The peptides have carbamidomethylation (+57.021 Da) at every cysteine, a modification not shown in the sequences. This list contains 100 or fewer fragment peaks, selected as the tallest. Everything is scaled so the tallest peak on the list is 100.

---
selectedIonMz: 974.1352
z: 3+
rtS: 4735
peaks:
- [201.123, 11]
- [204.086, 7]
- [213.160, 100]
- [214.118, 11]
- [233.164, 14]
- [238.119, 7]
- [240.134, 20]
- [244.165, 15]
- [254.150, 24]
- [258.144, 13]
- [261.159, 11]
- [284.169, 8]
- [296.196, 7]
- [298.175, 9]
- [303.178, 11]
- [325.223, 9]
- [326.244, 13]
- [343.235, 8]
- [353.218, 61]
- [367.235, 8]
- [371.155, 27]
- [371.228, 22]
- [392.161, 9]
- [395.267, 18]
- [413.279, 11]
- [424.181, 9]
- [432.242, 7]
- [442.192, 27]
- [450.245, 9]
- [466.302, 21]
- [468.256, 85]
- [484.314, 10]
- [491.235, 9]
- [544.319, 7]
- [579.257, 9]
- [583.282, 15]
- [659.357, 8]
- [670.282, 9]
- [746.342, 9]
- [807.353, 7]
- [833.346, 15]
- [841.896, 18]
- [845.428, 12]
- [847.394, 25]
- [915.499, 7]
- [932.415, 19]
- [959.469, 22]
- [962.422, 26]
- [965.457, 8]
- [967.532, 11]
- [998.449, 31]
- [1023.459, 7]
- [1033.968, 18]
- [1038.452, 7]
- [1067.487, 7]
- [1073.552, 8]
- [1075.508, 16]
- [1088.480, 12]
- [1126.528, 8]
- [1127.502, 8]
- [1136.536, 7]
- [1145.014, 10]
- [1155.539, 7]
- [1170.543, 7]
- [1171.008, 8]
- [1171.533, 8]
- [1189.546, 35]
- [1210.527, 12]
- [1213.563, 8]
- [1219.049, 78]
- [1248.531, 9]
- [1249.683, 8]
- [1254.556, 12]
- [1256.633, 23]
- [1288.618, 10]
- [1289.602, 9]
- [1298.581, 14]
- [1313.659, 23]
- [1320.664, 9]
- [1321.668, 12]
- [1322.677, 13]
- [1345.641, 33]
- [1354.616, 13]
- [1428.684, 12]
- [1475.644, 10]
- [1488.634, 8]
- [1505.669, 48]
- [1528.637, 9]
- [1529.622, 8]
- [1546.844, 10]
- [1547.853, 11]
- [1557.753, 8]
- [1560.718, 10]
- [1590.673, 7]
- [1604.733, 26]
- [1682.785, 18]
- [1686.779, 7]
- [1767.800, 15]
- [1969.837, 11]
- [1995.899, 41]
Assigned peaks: 284.169: y2; 468.256: y4; 583.282: y5; 746.342: y6; 847.394: y7; 962.422: y8; 1075.508: y9; 1189.546: y10; 1288.618: y11; 1345.641: y12; 1505.669: y13; 1604.733: y14; 1767.800: y15; 1995.899: y17; 998.449: y17^2; 1033.968: y18^2; 1219.049: y22^2; 1254.556: y23^2; 1354.616: y25^2; 213.160: b2; 326.244: b3; 413.279: b4; 484.314: b5; 450.245: y4-H2O; 1171.533: y10-H2O; 1488.634: y13-NH3; 1210.527: y22-NH3^2; 395.267: b4-H2O; 466.302: b5-H2O; 1557.753: b15-H2O; 201.123: internal IS; 214.118: internal VN; 371.155: internal PSAD; 392.161: internal PMY; 442.192: internal PSADA; 491.235: internal PMYV
Assignment: VIISAPSADAPMYVCGVNLDTYDPSHK (very high, 99%)
Modified residues: only the fixed ones | Theoretical neutral mass: 2919.3783 Da | Intensity explained: 53% | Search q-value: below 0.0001 | Protein: Glyceraldehyde-3-phosphate dehydrogenase (100118170, A0A7M7QU19) | Location: 116-142 | Organism: Nasonia vitripennis | Precursor neutral mass: 2919.384 Da
Another precursor seems to contribute: FLEEDGPSLNWDQIQR, charge 2, m/z 973.97; its peaks: 261.159: b2; 303.178: y2; 544.319: y4; 845.428: y6; 959.469: y7; 1256.633: y10; 1313.659: y11; 1428.684: y12; 1686.779: y14

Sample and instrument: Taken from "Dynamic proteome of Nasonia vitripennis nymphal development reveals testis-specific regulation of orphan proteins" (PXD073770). Material from Nasonia vitripennis was analysed. Proteins were digested with trypsin. MS/MS acquired on Q Exactive HF.